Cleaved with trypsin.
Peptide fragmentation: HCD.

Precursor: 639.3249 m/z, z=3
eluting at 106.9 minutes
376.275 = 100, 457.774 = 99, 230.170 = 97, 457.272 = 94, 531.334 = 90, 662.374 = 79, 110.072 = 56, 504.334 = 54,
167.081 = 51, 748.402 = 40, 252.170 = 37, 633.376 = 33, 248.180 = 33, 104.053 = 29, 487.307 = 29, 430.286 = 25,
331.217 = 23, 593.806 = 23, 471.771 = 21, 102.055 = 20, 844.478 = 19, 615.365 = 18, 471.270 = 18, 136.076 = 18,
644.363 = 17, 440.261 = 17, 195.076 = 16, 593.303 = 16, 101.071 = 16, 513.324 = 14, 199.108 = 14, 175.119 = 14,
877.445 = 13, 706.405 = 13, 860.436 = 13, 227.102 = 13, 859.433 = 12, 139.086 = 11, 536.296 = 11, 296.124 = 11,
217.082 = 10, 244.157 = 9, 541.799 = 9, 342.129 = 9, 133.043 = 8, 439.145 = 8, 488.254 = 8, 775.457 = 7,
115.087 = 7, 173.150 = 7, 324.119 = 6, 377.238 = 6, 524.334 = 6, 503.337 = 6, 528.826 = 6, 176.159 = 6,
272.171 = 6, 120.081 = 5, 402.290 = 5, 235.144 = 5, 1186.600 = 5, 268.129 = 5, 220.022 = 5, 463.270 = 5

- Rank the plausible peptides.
  (tmt)-TVTMIS(ph)PEDEQK(tmt) (prob. 99%)

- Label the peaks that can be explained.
  * 101.071 = immonium Q
* 102.055 = immonium E
* 104.053 = immonium M
* 199.108 = int. PE-CO
* 227.102 = int. PE
* 230.170 = tag ion
* 244.157 = y2-NH3^2
* 324.119 = int. PED-H2O
* 331.217 = b1
* 342.129 = int. PED
* 376.275 = y1
* 402.290 = a2
* 430.286 = b2
* 487.307 = y2-NH3
* 503.337 = a3
* 504.334 = y2
* 513.324 = b3-H2O
* 531.334 = b3
* 615.365 = y3-H2O
* 633.376 = y3
* 644.363 = b4-H2O
* 662.374 = b4
* 748.402 = y4
* 775.457 = b5
* 844.478 = b6-H3PO4
* 859.433 = y5-H2O
* 877.445 = y5

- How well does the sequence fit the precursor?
  Theory gives m/z 639.3211; the error is then +5.9 ppm.